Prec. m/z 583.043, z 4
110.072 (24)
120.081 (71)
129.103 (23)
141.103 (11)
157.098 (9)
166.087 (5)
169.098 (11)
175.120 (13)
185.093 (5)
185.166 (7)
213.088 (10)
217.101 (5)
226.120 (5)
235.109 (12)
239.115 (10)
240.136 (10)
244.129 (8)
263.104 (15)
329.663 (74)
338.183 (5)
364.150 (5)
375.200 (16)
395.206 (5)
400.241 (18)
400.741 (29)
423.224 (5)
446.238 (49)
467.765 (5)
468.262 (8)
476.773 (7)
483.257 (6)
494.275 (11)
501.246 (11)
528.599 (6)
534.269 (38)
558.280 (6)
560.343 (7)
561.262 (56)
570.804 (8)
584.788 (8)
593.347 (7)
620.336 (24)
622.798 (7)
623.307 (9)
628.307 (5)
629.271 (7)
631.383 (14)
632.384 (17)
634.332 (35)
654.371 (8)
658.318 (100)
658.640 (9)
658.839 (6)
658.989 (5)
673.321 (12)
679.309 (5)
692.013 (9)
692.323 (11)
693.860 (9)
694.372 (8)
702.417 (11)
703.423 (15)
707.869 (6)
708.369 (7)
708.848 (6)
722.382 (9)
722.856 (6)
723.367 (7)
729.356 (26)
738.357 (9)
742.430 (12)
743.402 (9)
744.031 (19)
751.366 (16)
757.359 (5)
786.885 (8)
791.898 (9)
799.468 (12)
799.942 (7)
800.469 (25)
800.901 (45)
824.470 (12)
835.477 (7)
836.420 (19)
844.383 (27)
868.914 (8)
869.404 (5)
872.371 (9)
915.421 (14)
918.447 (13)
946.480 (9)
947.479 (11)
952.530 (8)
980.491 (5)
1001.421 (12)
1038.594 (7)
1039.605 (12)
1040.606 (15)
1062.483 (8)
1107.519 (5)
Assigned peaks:
y1: 175.120
y3: 375.200
y4: 446.238
y5: 561.262
y6: 658.318
y6^2: 329.663
y7: 729.356
y8: 844.383
y9: 915.421
y10: 1062.483
y13^2: 679.309
y16^2: 868.914
y17^2: 918.447
y21^3: 744.031
b2: 157.098
b5: 494.275
b6: 593.347
b7: 722.382
b8: 835.477
b12^2: 634.332
b12^3: 423.224
b13^2: 707.869
b15^2: 800.901
b15^3: 534.269
b16^2: 836.420
b15-H2O^2: 791.898
a2: 129.103
internal-AP-CO: 141.103
internal-AP: 169.098
internal-PD-CO: 185.093
internal-PD: 213.088
internal-TH: 239.115
internal-VTH: 338.183
internal-GVTH: 395.206
Imm-H: 110.072
Imm-F: 120.081
b13^2 isotope: 708.369
Rank 1: VGVTHVELHTGHFADAPDAAER, high, 99%
Modifications: none | Chemical formula: C101H153N31O33 | Monoisotopic mass: 2328.1247 Da | Matched intensity: 57% | Bonds covered: 16 of 21 | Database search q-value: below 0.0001 | From protein: Pyridoxine 5'-phosphate synthase (pdxJ, Q3V891) | Measured neutral mass: 2328.143 Da
Looks chimeric with: FDTVDKPAAPAAATQLK (3+, m/z 581.98): b2 263.104, b3 364.150, y5 560.343, y6 631.383, y7 702.417, y8 799.468, y11 1038.594

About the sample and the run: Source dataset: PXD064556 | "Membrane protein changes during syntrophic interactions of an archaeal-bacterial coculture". The study covers Nitratidesulfovibrio vulgaris str. Hildenborough and Methanococcus maripaludis S2. Sample details: material: whole cells; medium: CCMA medium, anaerobic, 37 °C; time: stationary phase. The protein sample was treated with trypsin for digestion. For these measurements the instrument was Orbitrap Exploris 480 and fragmentation was done by HCD.